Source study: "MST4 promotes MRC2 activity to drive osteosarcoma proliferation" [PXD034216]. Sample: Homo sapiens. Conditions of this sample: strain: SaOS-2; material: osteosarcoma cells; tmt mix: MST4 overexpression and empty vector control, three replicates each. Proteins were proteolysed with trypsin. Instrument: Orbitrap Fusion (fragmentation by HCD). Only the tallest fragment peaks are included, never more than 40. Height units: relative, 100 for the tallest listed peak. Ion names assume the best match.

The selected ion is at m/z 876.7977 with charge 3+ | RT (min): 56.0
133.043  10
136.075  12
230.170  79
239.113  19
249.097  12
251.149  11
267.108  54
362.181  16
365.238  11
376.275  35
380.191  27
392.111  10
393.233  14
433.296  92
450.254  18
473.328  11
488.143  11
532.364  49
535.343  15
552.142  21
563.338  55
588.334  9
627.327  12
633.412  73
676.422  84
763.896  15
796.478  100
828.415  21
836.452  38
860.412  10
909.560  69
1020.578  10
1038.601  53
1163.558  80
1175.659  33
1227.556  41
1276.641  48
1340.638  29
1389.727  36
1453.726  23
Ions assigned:
376.275	y1
433.296	y2
532.364	y3
633.412	y4
796.478	y5
909.560	y6
1038.601	y7
1175.659	y8
588.334	y8(2+)
393.233	b1
450.254	b2
563.338	b3
676.422	b4
836.452	b5
1227.556	b8
1340.638	b9
1453.726	b10
860.412	b12(2+)
1163.558	b8-CH4SO
1276.641	b9-CH4SO
1389.727	b10-CH4SO
365.238	a1
535.343	a3
239.113	internal HE-CO
249.097	internal HE-H2O
251.149	internal IH
267.108	internal HE
362.181	internal IHE-H2O
380.191	internal IHE
392.111	internal M(+15.99)ED
552.142	internal C(+57.02)M(+15.99)ED
133.043	imm(C(cam))
136.075	imm(Y)
230.170	whole tag
Best candidate: (+229.16)-YGIIC(+57.02)M(+15.99)EDLIHEIYTVGK(+229.16)
Conf.: confident
Mods: a TMT 6/10/11-plex tag on the N-terminus, carbamidomethylation on C5, oxidation on M6 and a TMT 6/10/11-plex tag on K18
Chemical formula: C113[13C]8H192N24[15N]2O34S2
Calculated mass: 2627.3745 Da
Precursor error: -1.2 ppm
Bonds covered: 15 of 17
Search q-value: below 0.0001
Protein match: Large ribosomal subunit protein uL30 (RPL7, P18124)
Location: 182-199
Organism: Homo sapiens
Precursor neutral mass: 2627.371 Da